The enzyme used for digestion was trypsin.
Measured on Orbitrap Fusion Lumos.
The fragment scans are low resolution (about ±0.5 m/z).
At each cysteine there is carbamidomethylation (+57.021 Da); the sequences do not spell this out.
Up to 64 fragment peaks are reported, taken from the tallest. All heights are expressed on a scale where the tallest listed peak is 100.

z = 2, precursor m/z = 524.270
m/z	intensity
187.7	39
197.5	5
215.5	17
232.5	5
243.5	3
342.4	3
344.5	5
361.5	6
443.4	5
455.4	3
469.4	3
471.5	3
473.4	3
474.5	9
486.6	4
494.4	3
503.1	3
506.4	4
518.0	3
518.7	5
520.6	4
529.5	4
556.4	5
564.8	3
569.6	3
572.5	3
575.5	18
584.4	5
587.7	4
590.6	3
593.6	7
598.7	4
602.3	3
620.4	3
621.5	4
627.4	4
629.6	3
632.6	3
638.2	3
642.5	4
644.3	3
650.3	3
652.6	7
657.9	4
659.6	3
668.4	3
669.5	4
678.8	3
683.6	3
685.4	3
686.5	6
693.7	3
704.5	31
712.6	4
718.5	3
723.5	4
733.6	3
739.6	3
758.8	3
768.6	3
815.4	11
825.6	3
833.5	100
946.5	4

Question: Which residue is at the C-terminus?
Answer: R, that is, arginine.

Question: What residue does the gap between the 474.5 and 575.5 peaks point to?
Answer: The interval measures 101.0 and matches threonine (T), residue mass 101.0.

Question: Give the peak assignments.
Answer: {"361.5": "y3", "474.5": "y4", "575.5": "y5", "704.5": "y6", "833.5": "y7", "215.5": "b2", "473.4": "b4", "686.5": "y6-H2O", "815.4": "y7-H2O", "455.4": "b4-H2O", "556.4": "b5-H2O", "669.5": "b6-H2O"}

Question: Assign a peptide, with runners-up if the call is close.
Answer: TLEETLEGR (99%)

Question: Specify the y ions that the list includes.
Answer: y3, y4, y5, y6 and y7.